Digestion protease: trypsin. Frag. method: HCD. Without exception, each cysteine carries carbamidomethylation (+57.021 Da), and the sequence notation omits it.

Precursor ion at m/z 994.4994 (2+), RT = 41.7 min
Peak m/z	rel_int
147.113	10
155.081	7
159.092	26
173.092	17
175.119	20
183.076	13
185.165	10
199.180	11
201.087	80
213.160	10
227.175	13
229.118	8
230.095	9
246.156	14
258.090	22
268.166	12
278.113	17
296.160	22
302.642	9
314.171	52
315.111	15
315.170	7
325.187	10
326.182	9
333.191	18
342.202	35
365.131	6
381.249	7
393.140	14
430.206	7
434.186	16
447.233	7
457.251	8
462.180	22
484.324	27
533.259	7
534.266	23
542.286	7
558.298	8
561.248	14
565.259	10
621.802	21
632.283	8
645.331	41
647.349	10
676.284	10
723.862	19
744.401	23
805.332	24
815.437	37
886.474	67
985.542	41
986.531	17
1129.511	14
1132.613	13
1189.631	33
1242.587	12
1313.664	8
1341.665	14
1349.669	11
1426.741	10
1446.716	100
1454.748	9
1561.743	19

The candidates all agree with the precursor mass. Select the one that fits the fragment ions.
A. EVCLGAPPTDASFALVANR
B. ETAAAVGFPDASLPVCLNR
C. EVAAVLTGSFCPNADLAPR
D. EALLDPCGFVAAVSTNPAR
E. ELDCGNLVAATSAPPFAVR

EALLDPCGFVAAVSTNPAR, labeled D.

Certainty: 99%
Peak identities: y14 = 1446.716, b2 = 201.087, y9 = 886.474, b3 = 314.171, y6 = 645.331, y10 = 985.542, y8 = 815.437, int LLD = 342.202, y12 = 1189.631, y7 = 744.401, int PCGF = 462.180, int PC = 258.090, b3-H2O = 296.160, y1 = 175.119, y15 = 1561.743, y14++ = 723.862, a2 = 173.092, int PCG = 315.111, int PCGFV = 561.248, y2 = 246.156, b2-H2O = 183.076, int LL = 227.175, y11 = 1132.613, int LL-CO = 199.180, y13 = 1349.669, int PC-CO = 230.095, y3-NH3 = 326.182, int PCGFVA = 632.283, int LD = 229.118, y4 = 457.251, y5 = 558.298, b5 = 542.286, int CGF = 365.131